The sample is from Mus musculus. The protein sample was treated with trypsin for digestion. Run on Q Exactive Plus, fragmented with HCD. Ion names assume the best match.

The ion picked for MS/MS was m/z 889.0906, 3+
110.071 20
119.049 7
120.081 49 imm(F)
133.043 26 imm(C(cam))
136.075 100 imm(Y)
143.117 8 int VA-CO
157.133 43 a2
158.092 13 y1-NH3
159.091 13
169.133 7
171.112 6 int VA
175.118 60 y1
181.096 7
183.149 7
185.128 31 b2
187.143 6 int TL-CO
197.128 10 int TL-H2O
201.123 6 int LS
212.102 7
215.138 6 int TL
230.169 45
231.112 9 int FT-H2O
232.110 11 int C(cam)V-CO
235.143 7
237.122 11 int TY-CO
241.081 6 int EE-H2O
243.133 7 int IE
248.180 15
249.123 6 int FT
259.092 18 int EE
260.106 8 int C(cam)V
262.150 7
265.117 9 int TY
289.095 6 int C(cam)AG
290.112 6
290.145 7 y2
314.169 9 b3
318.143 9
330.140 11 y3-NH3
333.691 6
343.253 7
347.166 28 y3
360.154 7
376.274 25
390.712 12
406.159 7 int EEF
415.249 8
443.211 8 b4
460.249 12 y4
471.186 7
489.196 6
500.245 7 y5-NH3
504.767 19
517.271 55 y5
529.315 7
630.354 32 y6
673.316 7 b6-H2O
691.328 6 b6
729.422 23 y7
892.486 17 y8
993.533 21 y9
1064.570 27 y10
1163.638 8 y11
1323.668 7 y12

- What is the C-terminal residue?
  R, arginine.

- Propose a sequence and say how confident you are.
  AIEEFTLSC(cam)AGYC(cam)VATYVLGIGDR
Posterior probability: 99%